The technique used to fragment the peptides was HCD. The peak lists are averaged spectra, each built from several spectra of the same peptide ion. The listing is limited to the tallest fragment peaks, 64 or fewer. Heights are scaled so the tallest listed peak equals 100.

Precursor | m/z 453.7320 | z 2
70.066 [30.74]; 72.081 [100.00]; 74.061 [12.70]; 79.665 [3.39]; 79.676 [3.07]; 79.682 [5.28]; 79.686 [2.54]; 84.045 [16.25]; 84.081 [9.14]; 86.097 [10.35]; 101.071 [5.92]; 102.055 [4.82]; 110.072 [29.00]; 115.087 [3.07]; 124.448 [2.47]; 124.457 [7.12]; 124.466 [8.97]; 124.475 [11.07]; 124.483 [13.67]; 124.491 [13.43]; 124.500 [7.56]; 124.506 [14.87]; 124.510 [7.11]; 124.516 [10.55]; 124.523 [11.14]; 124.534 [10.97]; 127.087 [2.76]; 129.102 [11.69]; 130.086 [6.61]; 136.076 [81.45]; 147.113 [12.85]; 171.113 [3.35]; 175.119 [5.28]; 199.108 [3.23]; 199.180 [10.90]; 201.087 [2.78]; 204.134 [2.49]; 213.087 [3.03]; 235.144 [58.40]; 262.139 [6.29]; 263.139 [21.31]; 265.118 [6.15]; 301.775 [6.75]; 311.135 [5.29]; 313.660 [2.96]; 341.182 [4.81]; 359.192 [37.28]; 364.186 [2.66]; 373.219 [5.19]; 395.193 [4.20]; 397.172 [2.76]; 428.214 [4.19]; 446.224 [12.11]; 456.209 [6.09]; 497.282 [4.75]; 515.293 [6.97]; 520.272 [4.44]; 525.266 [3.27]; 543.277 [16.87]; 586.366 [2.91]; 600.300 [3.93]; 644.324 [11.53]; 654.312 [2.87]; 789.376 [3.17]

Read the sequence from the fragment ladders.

Charge 2+ and m/z 453.7320 put the neutral mass of the precursor at 905.449 Da.

y series, C-terminal residue first, counted from water plus a proton (19.018):
y1 147.113: +128.095 = K
y2 262.139: +115.026 = D
y3 359.192: +97.053 = P
y4 446.224: +87.032 = S
y5 543.277: +97.053 = P
y6 644.324: +101.047 = T
Remaining mass between the last y ion and MH+: 262.13 = a gap (could be V + Y, in either order)

b ions, from the N-terminus, starting at a proton (1.007):
b2 263.139: +262.132 = a gap (could be V + Y, in either order)
b3 364.186: +101.047 = T

So far the sequence reads [gap 262.132]TPSPDK, with masses in place of the unread parts.

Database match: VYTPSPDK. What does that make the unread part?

The gap of 262.132 is VY, calculated 262.132.
Whole peptide: calculated 905.449 Da, measured 905.449.

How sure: 0.99
Explained peaks:
ion	m/z
imm. P	70.066
imm. V	72.081
imm. T	74.061
imm. K-NH3	84.081
y1-H2O	129.102
y1-NH3	130.086
imm. Y	136.076
y1	147.113
internal TP-CO	171.113
internal TP	199.108
internal PD	213.087
a2	235.144
y2	262.139
b2	263.139
internal YT	265.118
y6-H2O^2	313.660
y3-H2O	341.182
y3	359.192
b3	364.186
y7-H2O^2	395.193
internal PSPD	397.172
y4-H2O	428.214
y4	446.224
y5-H2O	525.266
y5	543.277
y6	644.324
y7-H2O	789.376